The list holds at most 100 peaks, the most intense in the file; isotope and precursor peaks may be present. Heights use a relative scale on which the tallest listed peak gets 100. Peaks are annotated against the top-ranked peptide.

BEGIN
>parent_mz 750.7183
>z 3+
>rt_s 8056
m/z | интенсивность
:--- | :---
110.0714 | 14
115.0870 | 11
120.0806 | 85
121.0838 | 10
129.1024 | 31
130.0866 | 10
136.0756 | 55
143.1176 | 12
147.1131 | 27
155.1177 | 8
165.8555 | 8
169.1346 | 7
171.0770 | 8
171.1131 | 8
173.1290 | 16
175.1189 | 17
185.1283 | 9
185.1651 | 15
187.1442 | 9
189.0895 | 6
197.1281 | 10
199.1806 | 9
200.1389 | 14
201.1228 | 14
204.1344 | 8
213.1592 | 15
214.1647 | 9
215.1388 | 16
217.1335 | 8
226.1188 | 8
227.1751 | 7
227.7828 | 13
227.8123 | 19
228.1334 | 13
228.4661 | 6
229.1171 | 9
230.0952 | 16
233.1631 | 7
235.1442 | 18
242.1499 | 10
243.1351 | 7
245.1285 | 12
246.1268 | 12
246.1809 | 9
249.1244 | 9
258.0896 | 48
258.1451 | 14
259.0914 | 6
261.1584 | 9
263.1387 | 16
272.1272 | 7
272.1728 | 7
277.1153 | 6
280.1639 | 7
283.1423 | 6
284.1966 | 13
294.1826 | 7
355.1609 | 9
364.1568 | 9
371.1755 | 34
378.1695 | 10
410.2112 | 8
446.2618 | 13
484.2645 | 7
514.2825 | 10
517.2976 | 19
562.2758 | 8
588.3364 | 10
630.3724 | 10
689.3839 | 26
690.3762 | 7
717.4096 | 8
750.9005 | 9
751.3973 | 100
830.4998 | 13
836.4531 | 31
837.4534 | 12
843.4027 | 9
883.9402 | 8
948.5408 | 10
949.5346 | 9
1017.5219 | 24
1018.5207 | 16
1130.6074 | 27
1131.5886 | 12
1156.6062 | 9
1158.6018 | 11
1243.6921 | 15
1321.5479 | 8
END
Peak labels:
| m/z | ion |
|---|---|
| 147.1131 | y1 +K |
| 446.2618 | y4 +GLE |
| 517.2976 | y5 +A |
| 588.3364 | y6 +A |
| 689.3839 | y7 +T |
| 836.4531 | y8 +F |
| 263.1387 | b2 +VY |
| 410.2112 | b3 +F |
| 843.4027 | b7 |
| 129.1024 | y1-H2O |
| 130.0866 | y1-NH3 |
| 258.1451 | y2-H2O |
| 245.1285 | b2-H2O |
| 235.1442 | a2 |
| 242.1499 | int AGL |
| 120.0806 | Imm-F |
| 136.0756 | Imm-Y |
| 121.0838 | Imm-F+i |
| 837.4534 | y8+i |
ID: VYFFTQGELDTLFTAAGLEK - 90%
Elemental formula: C106H156N22O32
Explained intensity: 32%
Bonds covered: 9 of 19

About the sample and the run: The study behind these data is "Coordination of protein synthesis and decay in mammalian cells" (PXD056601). The analysed material came from Mus musculus. The proteins underwent trypsin digestion. Peptides were fragmented with HCD and the spectra were recorded on Orbitrap Exploris 480.